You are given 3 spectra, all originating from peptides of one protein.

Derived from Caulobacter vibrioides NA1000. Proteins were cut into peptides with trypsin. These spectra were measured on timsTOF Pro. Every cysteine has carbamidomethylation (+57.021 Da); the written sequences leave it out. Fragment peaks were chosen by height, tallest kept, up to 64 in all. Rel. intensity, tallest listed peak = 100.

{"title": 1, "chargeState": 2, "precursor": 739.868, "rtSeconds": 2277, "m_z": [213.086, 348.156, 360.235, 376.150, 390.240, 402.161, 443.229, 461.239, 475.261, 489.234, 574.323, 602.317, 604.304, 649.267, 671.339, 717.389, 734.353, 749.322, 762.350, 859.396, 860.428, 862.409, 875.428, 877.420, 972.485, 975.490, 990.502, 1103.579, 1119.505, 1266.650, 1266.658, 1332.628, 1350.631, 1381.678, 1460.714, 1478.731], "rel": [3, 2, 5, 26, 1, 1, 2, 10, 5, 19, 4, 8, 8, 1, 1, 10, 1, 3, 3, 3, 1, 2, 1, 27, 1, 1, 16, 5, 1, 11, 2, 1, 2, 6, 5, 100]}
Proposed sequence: PDYLICLEDGRK
Confidence: high
Next best: nothing close
Ion assignments:
y3: 360.235
y4: 475.261
y5: 604.304
y6: 717.389
y7: 877.420
y8: 990.502
y9: 1103.579
y10: 1266.650
y11: 1381.678
b2: 213.086
b3: 376.150
b4: 489.234
b5: 602.317
b6: 762.350
b7: 875.428
b9: 1119.505
b11: 1332.628
y8-18: 972.485
a3: 348.156
a4: 461.239
a5: 574.323
a6: 734.353
p: 1478.731
internal-YLI: 390.240

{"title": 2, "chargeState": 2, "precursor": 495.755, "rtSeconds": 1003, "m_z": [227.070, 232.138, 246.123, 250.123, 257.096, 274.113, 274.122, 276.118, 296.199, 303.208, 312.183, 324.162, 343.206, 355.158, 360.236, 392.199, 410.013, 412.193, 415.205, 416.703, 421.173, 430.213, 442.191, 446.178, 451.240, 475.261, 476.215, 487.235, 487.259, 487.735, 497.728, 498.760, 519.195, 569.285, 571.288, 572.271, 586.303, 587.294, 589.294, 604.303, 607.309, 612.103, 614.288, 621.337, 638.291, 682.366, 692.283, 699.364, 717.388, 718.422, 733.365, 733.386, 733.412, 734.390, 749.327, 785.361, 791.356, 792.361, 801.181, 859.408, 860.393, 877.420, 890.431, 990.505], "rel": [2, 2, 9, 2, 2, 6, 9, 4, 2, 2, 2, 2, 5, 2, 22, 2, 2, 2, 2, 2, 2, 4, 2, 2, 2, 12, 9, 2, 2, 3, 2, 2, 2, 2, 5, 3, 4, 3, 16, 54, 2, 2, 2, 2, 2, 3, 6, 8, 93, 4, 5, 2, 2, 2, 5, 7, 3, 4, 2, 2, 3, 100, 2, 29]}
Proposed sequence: ICLEDGRK
Confidence: high
Next best: nothing close
Ion assignments:
y2: 303.208
y3: 360.236
y4: 475.261
y5: 604.303
y6: 717.388
y7: 877.420
b2: 274.122
y3-17: 343.206
y5-18: 586.303
y7-18: 859.408
y7-17: 860.393
y7-18^2: 430.213
a2: 246.123
p-17^2: 487.235
p: 990.505

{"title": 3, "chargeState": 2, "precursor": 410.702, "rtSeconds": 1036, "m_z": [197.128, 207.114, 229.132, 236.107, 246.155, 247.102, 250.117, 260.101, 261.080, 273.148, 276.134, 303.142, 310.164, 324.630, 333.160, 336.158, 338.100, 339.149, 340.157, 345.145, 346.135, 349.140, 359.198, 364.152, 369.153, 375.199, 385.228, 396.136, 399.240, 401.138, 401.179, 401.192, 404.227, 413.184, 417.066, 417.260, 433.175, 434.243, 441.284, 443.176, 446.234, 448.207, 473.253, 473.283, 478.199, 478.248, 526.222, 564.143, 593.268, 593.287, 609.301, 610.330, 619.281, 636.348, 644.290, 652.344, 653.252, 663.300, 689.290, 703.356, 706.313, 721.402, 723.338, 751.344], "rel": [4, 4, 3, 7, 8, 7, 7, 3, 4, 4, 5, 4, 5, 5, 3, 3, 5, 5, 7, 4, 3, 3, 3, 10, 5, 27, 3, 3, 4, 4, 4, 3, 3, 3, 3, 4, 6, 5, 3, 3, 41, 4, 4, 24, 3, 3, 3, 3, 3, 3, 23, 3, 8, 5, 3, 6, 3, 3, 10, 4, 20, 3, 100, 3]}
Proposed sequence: PNYAEAR
Confidence: high
Next best: nothing close
Ion assignments:
y2: 246.155
y3: 375.199
y4: 446.234
y5: 609.301
y6: 723.338
y2-17: 229.132
y6-17: 706.313
internal-YAE: 364.152

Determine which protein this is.
ROS/MUCR transcriptional regulator MucR2 (mucR2, A0A0H3C684).

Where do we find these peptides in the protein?
PDYLICLEDGRK (67-78), ICLEDGRK (71-78), PNYAEAR (112-118).

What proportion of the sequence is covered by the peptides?
14%, that is 19 of 139 residues.